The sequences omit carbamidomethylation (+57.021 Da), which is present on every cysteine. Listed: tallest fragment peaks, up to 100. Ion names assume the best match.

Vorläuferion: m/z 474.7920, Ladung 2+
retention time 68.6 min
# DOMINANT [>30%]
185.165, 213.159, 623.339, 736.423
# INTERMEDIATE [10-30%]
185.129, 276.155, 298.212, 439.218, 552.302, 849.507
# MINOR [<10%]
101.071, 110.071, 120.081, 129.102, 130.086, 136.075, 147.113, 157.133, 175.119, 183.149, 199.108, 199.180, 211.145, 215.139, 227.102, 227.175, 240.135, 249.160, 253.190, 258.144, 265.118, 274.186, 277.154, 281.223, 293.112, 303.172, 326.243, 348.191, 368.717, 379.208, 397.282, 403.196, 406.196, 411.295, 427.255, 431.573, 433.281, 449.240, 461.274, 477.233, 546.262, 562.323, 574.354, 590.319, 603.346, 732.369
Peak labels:
m/z 129.10: y1-H2O
m/z 130.09: y1-NH3
m/z 136.08: immonium Y
m/z 147.11: y1
m/z 157.13: IA-CO internal
m/z 185.13: IA internal
m/z 185.17: a2
m/z 199.18: LI-CO internal
m/z 213.16: b2
m/z 227.18: LI internal
m/z 249.16: LY-CO internal
m/z 258.14: y2-H2O
m/z 265.12: YE-CO internal
m/z 276.16: y2
m/z 277.15: LY internal
m/z 293.11: YE internal
m/z 298.21: LIA internal
m/z 326.24: b3
m/z 348.19: ALY internal
m/z 368.72: y6²⁺
m/z 397.28: b4
m/z 406.20: LYE internal
m/z 411.30: LIAL internal
m/z 439.22: y3
m/z 461.27: IALY internal
m/z 477.23: ALYE internal
m/z 552.30: y4
m/z 623.34: y5
m/z 736.42: y6
m/z 849.51: y7
Best candidate: VLIALYEK
Confidence: 99%
Modified residues: none; Calculated monoisotopic mass: 947.5692 Da; Precursor mass error: +0.3 ppm; Intensity explained: 90%; Bonds covered: 7 of 7; Source protein: glutathione transferase (AXG93_2035s1010, A0A176VP78); Protein positions: 17-24; Protein's organism: Marchantia polymorpha; Residues whose order the peaks leave open: none

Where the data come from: Organism of origin: Marchantia polymorpha. Sample conditions: run type: fraction series; material: thallus with rhizoids; pooled conditions: Tak-1, Tak-2, Mpfer-1, Mpmri-1; extract: strong cation exchange fractionation; fraction: SCX fraction 7. For digestion, trypsin was used. The measurements used Q Exactive Plus as the mass spectrometer and HCD for fragmentation.